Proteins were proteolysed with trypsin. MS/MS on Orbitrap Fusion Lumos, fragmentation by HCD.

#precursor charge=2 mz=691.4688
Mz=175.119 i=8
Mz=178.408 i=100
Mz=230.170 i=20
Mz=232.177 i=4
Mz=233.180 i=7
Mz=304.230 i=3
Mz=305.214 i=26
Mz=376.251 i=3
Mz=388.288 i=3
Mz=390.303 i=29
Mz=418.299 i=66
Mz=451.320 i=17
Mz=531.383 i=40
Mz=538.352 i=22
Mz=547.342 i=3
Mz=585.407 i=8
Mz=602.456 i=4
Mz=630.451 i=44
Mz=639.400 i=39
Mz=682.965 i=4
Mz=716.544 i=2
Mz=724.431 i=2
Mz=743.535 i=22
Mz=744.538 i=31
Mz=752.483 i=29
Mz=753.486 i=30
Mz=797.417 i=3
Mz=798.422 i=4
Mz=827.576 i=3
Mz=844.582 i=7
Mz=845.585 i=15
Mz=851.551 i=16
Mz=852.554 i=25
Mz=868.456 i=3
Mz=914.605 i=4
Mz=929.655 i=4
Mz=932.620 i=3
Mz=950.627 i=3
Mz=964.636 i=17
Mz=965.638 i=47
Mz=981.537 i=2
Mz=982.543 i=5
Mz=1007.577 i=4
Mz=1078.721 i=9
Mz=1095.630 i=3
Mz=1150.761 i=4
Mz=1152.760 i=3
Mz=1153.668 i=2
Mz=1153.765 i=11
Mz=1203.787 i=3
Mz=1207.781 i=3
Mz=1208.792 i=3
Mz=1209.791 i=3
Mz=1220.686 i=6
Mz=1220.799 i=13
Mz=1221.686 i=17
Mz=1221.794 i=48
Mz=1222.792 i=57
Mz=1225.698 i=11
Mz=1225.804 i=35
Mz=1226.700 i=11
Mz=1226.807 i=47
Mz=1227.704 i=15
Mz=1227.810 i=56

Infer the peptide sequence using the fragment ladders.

The precursor at m/z 691.4688 with charge 2+ has a neutral mass of 1380.923 Da.

y series, C-terminal residue first, counted from water plus a proton (19.018):
y1 451.320: +432.302 = K(+304.21)
y2 538.352: +87.032 = S
y3 639.400: +101.048 = T
y4 752.483: +113.083 = L/I
y5 851.551: +99.068 = V
y6 964.636: +113.085 = L/I
Going from the last y ion to the whole peptide (MH+): 417.29 = L/I with the terminal +304.21

b ladder as read from the N-terminus, with a proton (1.007) as the base:
b1 418.299: +417.292 = L/I with the terminal +304.21
b2 531.383: +113.084 = L/I
b3 630.451: +99.068 = V
b4 743.535: +113.084 = L/I
b5 844.582: +101.047 = T
Last b -> MH+ - H2O (whole peptide): 519.34 = possibly K(+304.21) + S

Peptide matched to the spectrum: [+304.2071]-ILVITSK[+304.2071], computed mass 1380.920 Da. The masses do not tell L from I, so that choice is not read from the ladders.

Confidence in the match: almost certain
Annotated peaks: 451.320: y1 | 538.352: y2 | 639.400: y3 | 752.483: y4 | 851.551: y5 | 964.636: y6 | 418.299: b1 | 531.383: b2 | 630.451: b3 | 743.535: b4 | 844.582: b5 | 390.303: a1 | 602.456: a3 | 305.214: cleaved tag